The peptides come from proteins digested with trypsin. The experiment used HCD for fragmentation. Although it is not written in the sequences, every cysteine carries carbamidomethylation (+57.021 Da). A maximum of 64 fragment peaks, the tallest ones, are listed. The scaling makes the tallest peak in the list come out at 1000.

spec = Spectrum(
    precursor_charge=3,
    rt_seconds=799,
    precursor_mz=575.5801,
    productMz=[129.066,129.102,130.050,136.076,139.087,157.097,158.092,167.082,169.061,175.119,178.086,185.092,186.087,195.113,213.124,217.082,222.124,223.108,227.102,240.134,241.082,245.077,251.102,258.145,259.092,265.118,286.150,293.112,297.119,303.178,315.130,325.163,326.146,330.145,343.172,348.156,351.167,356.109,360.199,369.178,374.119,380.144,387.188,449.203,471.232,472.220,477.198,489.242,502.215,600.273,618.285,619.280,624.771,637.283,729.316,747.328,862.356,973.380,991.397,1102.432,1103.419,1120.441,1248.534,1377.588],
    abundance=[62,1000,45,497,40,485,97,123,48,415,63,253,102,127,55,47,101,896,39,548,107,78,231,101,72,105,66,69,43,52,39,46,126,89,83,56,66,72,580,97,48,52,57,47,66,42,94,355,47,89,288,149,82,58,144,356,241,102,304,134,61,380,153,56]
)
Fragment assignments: 136.076 = imm Y, 157.097 = a2+, 158.092 = y1-NH3+, 167.082 = b2-H2O+, 175.119 = y1+, 185.092 = b2+, 186.087 = int(GQ), 217.082 = int(ED-CO), 223.108 = int(SY-CO), 240.134 = int(EK-H2O), 241.082 = int(EE-H2O), 245.077 = int(ED), 251.102 = int(SY), 258.145 = int(EK), 259.092 = int(EE), 265.118 = int(YE-CO), 286.150 = y2-NH3+, 293.112 = int(YE), 297.119 = int(EGQ-H2O), 303.178 = y2+, 315.130 = int(EGQ), 330.145 = b3-H2O+, 343.172 = y3-NH3+, 348.156 = b3+, 356.109 = int(EED-H2O), 360.199 = y3+, 369.178 = int(EKE-H2O), 374.119 = int(EED), 380.144 = int(SYE), 387.188 = int(EKE), 449.203 = a4+, 471.232 = y4-H2O+, 472.220 = y4-NH3+, 477.198 = b4+, 489.242 = y4+, 502.215 = int(KEED), 600.273 = y5-H2O+, 618.285 = y5+, 624.771 = y10++, 729.316 = y6-H2O+, 747.328 = y6+, 862.356 = y7+, 973.380 = y8-H2O+, 991.397 = y8+, 1102.432 = y9-H2O+, 1103.419 = y9-NH3+, 1120.441 = y9+, 1248.534 = y10+, 1377.588 = y11+
Proposed peptide: PSYEKEEDEEEGQR (confident)
Mods: none
Formula: C70H105N19O32
Monoisotopic mass: 1723.7173 Da
Mass error: +0.7 ppm
Backbone bonds with an ion: 12 of 13
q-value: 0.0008